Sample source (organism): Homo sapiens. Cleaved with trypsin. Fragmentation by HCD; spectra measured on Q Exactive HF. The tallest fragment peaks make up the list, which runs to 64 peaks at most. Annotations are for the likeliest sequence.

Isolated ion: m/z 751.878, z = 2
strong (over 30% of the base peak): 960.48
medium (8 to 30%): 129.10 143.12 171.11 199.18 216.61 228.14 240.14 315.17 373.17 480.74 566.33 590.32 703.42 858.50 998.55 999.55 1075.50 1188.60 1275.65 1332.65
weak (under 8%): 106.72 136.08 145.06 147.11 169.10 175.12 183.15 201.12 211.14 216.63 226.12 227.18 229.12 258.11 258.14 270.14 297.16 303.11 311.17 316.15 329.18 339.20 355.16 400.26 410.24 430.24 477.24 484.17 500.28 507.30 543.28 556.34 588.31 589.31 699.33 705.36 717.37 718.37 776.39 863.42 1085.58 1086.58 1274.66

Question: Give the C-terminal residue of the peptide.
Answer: Arginine, R.

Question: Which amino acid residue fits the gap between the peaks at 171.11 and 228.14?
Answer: The spacing of 57.03 matches glycine (G), whose residue mass is 57.02.

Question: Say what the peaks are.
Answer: 175.12 y1 +R, 477.24 y4 +SSQ, 590.32 y5 +L, 705.36 y6 +D, 776.39 y7 +A, 863.42 y8 +S, 960.48 y9 +P, 480.74 y9++, 1075.50 y10 +D, 1188.60 y11 +L, 1332.65 y13 +GS, 171.11 b2 +AV, 228.14 b3 +G, 315.17 b4 +S, 543.28 b6 +LD, 297.16 b4-H2O, 410.24 b5-H2O, 143.12 a2, 145.06 internal-GS, 201.12 internal-SL, 229.12 internal-LD, 240.14 internal-GSL-H2O, 258.14 internal-GSL, 316.15 internal-SLD, 373.17 internal-GSLD

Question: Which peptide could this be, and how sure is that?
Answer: AVGSLDPSADLSSQR (prob. 99%)

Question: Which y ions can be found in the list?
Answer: y1, y4, y5, y6, y7, y8, y9, y10, y11 and y13.

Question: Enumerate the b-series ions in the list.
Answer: b2, b3, b4 and b6.